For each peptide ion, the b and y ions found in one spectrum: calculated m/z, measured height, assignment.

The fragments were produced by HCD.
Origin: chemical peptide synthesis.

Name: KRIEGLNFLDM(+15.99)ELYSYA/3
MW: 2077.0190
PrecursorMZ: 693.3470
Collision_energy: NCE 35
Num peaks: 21
253.118 919 y2
285.203 45 b2
340.150 102 y3
349.221 23 b6^2+
398.287 34 b3
406.243 57 b7^2+
479.777 148 b8^2+
527.330 114 b4
536.319 114 b9^2+
584.352 45 b5
593.833 545 b10^2+
667.350 386 b11^2+
697.436 136 b6
731.872 999 b12^2+
788.414 329 b13^2+
811.478 216 b7
869.945 79 b14^2+
913.461 57 b15^2+
958.547 159 b8
1071.631 170 b9
1186.658 148 b10

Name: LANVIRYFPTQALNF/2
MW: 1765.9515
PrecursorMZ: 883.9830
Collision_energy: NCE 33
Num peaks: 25
166.086 70 y1
185.128 170 b2
280.129 330 y2
299.171 250 b3
393.213 40 y3
415.748 20 b7^2+
464.250 10 y4
489.282 60 b8^2+
537.808 40 b9^2+
588.332 50 b10^2+
592.309 20 y5
652.362 80 b11^2+
667.425 160 b6
687.880 240 b12^2+
790.409 90 y7
830.488 180 b7
977.557 999 b8
1074.609 30 b9
1175.657 170 b10
1256.642 40 y10
1303.716 170 b11
1369.726 50 y11
1374.753 230 b12
1468.795 10 y12
1487.837 200 b13

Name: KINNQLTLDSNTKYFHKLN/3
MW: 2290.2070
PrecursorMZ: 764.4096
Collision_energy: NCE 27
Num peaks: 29
133.061 250 y1
242.186 250 b2
246.145 312 y2
374.240 593 y3
475.266 187 y7^2+
511.299 281 y4
525.790 187 y8^2+
598.331 156 b5
626.328 718 y10^2+
658.367 343 y5
671.852 219 b12^2+
683.841 187 y11^2+
711.415 343 b6
790.907 250 y13^2+
812.462 125 b7
817.431 219 b14^2+
821.430 500 y6
847.449 187 y14^2+
890.965 187 b15^2+
911.478 94 y15^2+
925.547 219 b8
949.525 187 y7
959.495 905 b16^2+
968.500 250 y16^2+
1023.542 500 b17^2+
1025.521 999 y17^2+
1040.573 593 b9
1050.573 94 y8
1082.063 500 y18^2+

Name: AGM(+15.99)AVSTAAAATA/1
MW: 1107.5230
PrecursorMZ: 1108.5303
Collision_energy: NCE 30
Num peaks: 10
262.140 160 y3
276.101 450 b3
347.138 999 b4
446.207 759 b5
533.239 250 b6
634.286 460 b7
705.324 799 b8
762.399 200 y9
776.361 699 b9
847.398 320 b10

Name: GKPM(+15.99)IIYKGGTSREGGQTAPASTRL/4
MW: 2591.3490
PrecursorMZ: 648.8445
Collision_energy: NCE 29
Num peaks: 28
186.124 239 b2
322.690 380 y6^2+
476.283 56 y4
531.280 28 b15^3+
543.296 28 b5
547.320 70 y5
592.974 28 b17^3+
626.656 113 b18^3+
644.373 816 y6
650.335 183 b19^3+
656.380 28 b6
715.410 42 y7
715.871 42 y14^2+
721.722 28 y21^3+
770.734 28 y22^3+
794.906 56 y16^2+
796.417 56 b15^2+
803.085 999 y23^3+
816.457 28 y8
819.443 56 b7
823.416 408 y17^2+
887.464 70 y18^2+
888.957 42 b17^2+
939.481 84 b18^2+
968.995 84 y19^2+
974.999 113 b19^2+
1025.537 42 y20^2+
1082.079 28 y21^2+

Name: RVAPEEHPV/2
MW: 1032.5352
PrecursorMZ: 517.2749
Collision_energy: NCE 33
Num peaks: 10
215.139 999 y2
327.214 30 b3
352.198 30 y3
410.209 260 b7^2+
458.735 40 b8^2+
481.241 20 y4
553.309 130 b5
682.352 629 b6
707.336 10 y6
819.411 719 b7